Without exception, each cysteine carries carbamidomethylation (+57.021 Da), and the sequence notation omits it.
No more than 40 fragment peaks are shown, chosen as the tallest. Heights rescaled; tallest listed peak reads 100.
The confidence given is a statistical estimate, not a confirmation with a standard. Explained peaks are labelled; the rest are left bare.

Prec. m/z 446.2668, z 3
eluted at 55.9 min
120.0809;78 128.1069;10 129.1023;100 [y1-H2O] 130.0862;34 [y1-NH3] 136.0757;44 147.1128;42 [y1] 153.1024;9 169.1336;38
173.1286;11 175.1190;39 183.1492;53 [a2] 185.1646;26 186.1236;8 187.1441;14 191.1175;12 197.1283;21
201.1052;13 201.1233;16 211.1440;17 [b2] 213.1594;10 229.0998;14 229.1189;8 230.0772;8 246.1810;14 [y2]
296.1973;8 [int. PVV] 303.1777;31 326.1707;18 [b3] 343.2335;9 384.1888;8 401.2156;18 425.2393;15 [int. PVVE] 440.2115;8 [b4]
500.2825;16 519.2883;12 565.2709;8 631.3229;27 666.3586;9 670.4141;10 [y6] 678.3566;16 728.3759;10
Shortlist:
1. (+26.02)-ALDNVKPVVEVK - highly likely, 85%
Monoisotopic mass: 1335.7762 Da
Explained intensity: 37%
Backbone bonds with an ion: 6 of 11
Protein: Small ribosomal subunit protein uS7 (rpsG, Q73NV4)
Taxon: Treponema denticola

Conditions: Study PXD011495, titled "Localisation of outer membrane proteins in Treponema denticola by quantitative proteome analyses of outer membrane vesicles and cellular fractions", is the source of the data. The sample under study is from Treponema denticola ATCC 35405. Conditions of this sample: strain: ATCC 35405. Proteins were subjected to digestion with trypsin. The spectra were recorded on Q Exactive.